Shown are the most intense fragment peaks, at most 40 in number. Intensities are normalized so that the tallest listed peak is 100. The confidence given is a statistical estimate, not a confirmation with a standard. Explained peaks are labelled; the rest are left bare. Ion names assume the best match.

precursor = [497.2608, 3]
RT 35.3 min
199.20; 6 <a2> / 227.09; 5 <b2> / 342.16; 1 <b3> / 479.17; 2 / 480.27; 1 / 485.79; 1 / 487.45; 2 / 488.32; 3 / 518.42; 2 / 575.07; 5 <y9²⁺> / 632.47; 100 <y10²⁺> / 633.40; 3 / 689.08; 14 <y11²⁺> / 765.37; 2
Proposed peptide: LLDLQSELDRC(cam)K
Estimated confidence: 90%
Modified residues: carbamidomethylation on C11; Molecular formula: C62H108N18O22S; Calculated mass: 1488.7606 Da; Matched intensity: 89%; Backbone bonds with an ion: 3 of 11; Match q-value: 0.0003; Measured neutral mass: 1488.761 Da; Order not fixed by the main ion series: L4-K12

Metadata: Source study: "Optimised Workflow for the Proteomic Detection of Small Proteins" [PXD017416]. Source organism: Bacillus subtilis subsp. subtilis str. 168. Conditions of this sample: strain: 168 trp+; material: cells (intracellular proteins); extract: Lys-C digest; method: LTQ Orbitrap Elite, CID. The peptide ions were fragmented by CID. MS2 resolution: low (0.5 m/z tolerance).